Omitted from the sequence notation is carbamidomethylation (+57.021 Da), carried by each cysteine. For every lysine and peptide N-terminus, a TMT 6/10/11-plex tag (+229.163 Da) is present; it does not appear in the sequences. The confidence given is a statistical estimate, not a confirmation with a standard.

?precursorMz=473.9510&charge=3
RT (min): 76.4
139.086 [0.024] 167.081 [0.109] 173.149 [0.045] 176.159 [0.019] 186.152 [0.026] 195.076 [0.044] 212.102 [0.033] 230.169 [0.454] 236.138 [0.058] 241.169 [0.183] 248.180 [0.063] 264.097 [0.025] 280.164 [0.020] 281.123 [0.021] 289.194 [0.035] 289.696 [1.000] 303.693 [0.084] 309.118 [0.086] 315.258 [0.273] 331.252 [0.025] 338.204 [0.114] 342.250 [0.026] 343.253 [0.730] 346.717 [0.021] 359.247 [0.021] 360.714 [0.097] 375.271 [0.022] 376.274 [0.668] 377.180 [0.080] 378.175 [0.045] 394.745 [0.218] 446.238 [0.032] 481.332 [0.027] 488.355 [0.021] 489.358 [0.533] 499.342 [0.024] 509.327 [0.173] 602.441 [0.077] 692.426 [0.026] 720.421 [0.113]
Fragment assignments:
- y1 +K, 376.274
- y2 +L, 489.358
- y3 +I, 602.441
- b1 +I, 343.253
- y1-NH3, 359.247
- b3-H3PO4, 509.327
- b5-H3PO4, 720.421
- a1, 315.258
- PN internal, 212.102
- intact tag, 230.169
Proposed sequence: IPS[+79.9663]PNILK [high, 99%]
PTMs: phosphorylation on S3 | Precursor error: +0.5 ppm | Share of listed intensity explained: 54% | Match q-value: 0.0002 | Protein's organism: Homo sapiens | Observed mass: 1418.831 Da

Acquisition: The biological material was derived from Homo sapiens. Peptides were generated by digestion with trypsin. Measurements were performed with Q Exactive as the instrument.